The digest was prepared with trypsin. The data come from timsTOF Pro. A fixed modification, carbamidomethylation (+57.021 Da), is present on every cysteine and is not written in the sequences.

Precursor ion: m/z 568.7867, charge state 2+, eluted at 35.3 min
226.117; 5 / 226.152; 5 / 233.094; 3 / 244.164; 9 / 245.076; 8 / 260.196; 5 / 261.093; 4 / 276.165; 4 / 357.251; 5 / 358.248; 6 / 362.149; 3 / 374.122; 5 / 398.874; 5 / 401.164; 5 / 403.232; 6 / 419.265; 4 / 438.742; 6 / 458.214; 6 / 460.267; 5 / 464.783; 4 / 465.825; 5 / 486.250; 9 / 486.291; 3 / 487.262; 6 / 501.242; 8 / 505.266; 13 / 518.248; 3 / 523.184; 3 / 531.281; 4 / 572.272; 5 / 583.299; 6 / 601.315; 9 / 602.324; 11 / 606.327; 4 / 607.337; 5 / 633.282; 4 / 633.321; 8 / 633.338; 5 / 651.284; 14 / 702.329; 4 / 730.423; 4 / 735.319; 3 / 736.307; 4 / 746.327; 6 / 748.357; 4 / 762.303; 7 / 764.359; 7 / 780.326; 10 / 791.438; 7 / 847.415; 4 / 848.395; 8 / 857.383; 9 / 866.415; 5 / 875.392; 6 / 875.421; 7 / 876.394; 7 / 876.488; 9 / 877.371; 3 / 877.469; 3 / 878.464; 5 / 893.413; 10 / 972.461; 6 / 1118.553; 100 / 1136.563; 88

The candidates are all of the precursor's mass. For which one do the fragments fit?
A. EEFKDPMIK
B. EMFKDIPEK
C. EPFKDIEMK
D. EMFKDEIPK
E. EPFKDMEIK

(D)
Per candidate, the matched b and y ions number 4 for A, 7 for B, 0 for C, 10 for D and 2 for E.

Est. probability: 0.98
Explained peaks:
y2	244.164
y3	357.251
y4	486.291
y5	601.315
y7	876.488
y7^2+	438.742
b2	261.093
b5	651.284
b6	780.326
b7	893.413
y5-H2O	583.299
b4-H2O	518.248
b5-H2O	633.282
b6-H2O	762.303
b7-H2O	875.392
b7-NH3	876.394
b8-H2O	972.461
a2	233.094
p	1136.563